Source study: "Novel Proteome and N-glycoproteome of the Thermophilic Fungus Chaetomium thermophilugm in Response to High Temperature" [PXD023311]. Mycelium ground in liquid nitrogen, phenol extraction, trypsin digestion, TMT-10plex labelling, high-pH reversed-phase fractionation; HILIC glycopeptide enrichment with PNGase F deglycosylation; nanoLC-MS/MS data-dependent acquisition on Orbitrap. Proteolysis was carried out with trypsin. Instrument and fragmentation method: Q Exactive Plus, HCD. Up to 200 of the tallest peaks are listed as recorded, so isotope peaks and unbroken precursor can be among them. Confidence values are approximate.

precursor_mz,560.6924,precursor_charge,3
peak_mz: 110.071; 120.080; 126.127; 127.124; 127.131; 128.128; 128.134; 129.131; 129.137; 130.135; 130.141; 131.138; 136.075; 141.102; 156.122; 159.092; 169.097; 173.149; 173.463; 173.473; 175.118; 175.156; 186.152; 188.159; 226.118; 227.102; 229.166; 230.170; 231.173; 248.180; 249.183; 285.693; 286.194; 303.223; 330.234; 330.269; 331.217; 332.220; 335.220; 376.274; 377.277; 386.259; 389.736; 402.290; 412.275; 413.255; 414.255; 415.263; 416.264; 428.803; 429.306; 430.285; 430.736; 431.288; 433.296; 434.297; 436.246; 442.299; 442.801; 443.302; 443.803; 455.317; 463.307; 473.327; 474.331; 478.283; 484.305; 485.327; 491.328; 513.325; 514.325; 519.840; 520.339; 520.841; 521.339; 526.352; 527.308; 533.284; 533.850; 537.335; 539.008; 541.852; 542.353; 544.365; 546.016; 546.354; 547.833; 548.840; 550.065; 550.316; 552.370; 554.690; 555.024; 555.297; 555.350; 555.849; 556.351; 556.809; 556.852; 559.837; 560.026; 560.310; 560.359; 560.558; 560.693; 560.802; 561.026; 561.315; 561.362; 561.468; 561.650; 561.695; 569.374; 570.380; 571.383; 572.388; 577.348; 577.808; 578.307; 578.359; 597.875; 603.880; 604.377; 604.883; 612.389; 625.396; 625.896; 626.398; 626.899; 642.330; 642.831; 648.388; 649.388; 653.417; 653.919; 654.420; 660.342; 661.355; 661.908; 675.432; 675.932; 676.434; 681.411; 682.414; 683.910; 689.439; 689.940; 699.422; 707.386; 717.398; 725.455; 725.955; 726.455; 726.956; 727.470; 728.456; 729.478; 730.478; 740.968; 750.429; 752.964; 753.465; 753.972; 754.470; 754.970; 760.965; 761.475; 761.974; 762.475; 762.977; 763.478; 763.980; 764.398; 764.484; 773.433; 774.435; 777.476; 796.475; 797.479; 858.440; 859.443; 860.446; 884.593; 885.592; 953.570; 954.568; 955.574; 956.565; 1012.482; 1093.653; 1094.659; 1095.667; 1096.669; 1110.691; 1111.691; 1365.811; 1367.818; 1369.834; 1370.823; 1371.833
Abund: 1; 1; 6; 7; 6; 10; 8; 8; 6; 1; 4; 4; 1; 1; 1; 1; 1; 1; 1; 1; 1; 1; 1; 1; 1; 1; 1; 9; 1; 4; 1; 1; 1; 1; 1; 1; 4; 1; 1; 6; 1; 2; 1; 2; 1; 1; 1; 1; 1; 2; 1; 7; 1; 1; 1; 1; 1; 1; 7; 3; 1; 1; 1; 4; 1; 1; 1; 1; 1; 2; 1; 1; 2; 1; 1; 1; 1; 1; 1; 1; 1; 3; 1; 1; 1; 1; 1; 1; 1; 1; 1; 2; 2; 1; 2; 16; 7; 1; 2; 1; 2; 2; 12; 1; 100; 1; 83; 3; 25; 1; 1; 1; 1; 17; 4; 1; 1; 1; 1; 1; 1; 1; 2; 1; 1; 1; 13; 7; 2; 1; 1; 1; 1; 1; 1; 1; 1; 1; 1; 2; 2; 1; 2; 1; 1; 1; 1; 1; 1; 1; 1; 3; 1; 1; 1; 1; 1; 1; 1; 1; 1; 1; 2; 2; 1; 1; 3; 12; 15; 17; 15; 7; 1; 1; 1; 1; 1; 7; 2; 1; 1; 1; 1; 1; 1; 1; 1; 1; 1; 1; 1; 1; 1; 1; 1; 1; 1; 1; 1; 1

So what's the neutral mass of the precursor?
First m/z − 1.00728, then × 3: 1679.055 Da.

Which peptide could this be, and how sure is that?
(+229.16)-TVPK(+229.16)PEPPK(+229.16), probability 99%

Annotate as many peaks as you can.
reporter ion = 126.13, reporter ion = 127.12, reporter ion = 127.13, reporter ion = 128.13, reporter ion = 128.13, reporter ion = 129.13, reporter ion = 129.14, reporter ion = 130.14, reporter ion = 130.14, reporter ion = 131.14, int. PE = 227.10, cleaved tag = 230.17, cleaved tag M+1 = 231.17, y3++ = 285.69, y3++ M+1 = 286.19, a1 = 303.22, b1 = 331.22, b1 M+1 = 332.22, y1 = 376.27, y1 M+1 = 377.28, y5-H2O++ = 389.74, a2 = 402.29, b2-H2O = 412.28, b2 = 430.29, b2 M+1 = 431.29, b4++ = 442.80, b4++ M+1 = 443.30, b4++ M+2 = 443.80, y2-H2O = 455.32, y2 = 473.33, y2 M+1 = 474.33, b5++ = 491.33, y3-H2O = 552.37, p-H2O+++ = 554.69, p-H2O+++ M+1 = 555.02, b6++ = 555.85, b6++ M+1 = 556.35, b6++ M+2 = 556.85, p+++ = 560.69, p+++ M+1 = 561.03, p+++ M+2 = 561.36, p+++ M+3 = 561.70, y3 = 570.38, y3 M+1 = 571.38, y3 M+2 = 572.39, b7++ = 604.38, b7++ M+1 = 604.88, y7++ = 625.90, y7++ M+1 = 626.40, y7++ M+2 = 626.90, y8++ = 675.43, y8++ M+1 = 675.93, y8++ M+2 = 676.43, y4-H2O = 681.41, y4-H2O M+1 = 682.41, y4 = 699.42, y5 = 796.48, y5 M+1 = 797.48, b4 = 884.59, b4 M+1 = 885.59, b6-NH3 = 1093.65, b6-NH3 M+1 = 1094.66, b6-NH3 M+2 = 1095.67, b6-NH3 M+3 = 1096.67, b6 = 1110.69, b6 M+1 = 1111.69